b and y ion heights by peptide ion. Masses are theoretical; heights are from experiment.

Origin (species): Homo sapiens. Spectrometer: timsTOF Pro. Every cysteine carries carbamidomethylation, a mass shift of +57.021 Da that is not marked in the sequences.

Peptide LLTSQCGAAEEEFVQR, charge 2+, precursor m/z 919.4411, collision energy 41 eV
678.3569; 1.00 "y5" | 1295.5685; 0.89 "y11" | 328.2231; 0.70 "b3" | 1135.5378; 0.70 "y10" | 543.3137; 0.56 "b5" | 1160.5253; 0.55 "b11" | 1007.4792; 0.52 "y8" | 415.2551; 0.51 "b4" |
936.4421; 0.51 "y7" | 1031.4827; 0.50 "b10" | 807.3995; 0.47 "y6" | 1289.5677; 0.45 "b12" | 549.3143; 0.43 "y4" | 1423.6271; 0.41 "y12" | 402.2459; 0.37 "y3" | 1078.5164; 0.35 "y9" |
760.3658; 0.34 "b7" | 703.3444; 0.33 "b6" | 1611.7068; 0.30 "y14" | 902.4400; 0.29 "b9" | 831.4029; 0.13 "b8"

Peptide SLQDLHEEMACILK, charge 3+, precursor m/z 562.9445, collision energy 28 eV
622.3123; 1.00 "y10++" | 565.7703; 0.99 "y9++" | 770.8604; 0.85 "b13++" | 657.7763; 0.72 "b11++" | 1314.5453; 0.66 "b11" | 260.1969; 0.61 "y2" | 800.3971; 0.60 "y13++" | 373.2809; 0.57 "y3" |
993.4744; 0.49 "y8" | 864.4318; 0.48 "y7" | 604.3487; 0.48 "y5" | 823.3945; 0.43 "b7" | 533.3116; 0.41 "y4" | 952.4371; 0.32 "b8" | 1130.5333; 0.32 "y9" | 743.8550; 0.20 "y12++" |
679.8258; 0.08 "y11++"

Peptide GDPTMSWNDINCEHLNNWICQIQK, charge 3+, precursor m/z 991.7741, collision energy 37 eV
1236.5627; 1.00 "y19++" | 589.2286; 0.77 "b6" | 789.4287; 0.73 "y6" | 1042.9857; 0.73 "y16++" | 1117.4619; 0.69 "b10" | 502.1966; 0.39 "b5" | 775.3079; 0.28 "b7"

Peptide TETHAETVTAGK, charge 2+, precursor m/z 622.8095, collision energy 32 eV
376.2191; 1.00 "y4" | 576.3351; 0.75 "y6" | 869.4000; 0.70 "b8" | 669.2839; 0.52 "b6" | 705.3777; 0.50 "y7" | 776.4149; 0.35 "y8"

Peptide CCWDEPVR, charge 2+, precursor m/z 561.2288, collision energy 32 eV
615.3097; 1.00 "y5" | 321.0686; 0.84 "b2" | 507.1479; 0.74 "b3" | 751.2174; 0.66 "b5" | 371.2401; 0.57 "y3" | 801.3890; 0.51 "y6" | 500.2827; 0.50 "y4" | 622.1748; 0.45 "b4" |
961.4196; 0.38 "y7"

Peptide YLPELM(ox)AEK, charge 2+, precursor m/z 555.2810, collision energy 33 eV
276.1554; 1.00 "y2" | 833.4073; 0.95 "y7" | 736.3546; 0.83 "y6" | 607.3120; 0.58 "y5" | 834.4066; 0.41 "b7" | 494.2279; 0.32 "y4"

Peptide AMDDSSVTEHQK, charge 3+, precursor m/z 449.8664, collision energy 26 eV
642.3206; 1.00 "y5" | 573.2571; 0.61 "y10++" | 741.3890; 0.49 "y6" | 1145.5070; 0.44 "y10" | 458.2302; 0.43 "y8++" | 275.1714; 0.42 "y2" | 828.4210; 0.36 "y7" | 541.2729; 0.29 "y4" |
915.4531; 0.26 "y8"

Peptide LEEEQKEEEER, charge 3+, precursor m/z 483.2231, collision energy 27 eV
691.2893; 1.00 "y5" | 819.3843; 0.96 "y6" | 629.2777; 0.92 "b5" | 667.7889; 0.88 "y10++" | 243.1339; 0.70 "b2" | 562.2467; 0.59 "y4" | 304.1616; 0.56 "y2" | 603.2676; 0.50 "y9++" |
947.4429; 0.48 "y7" | 1076.4855; 0.36 "y8"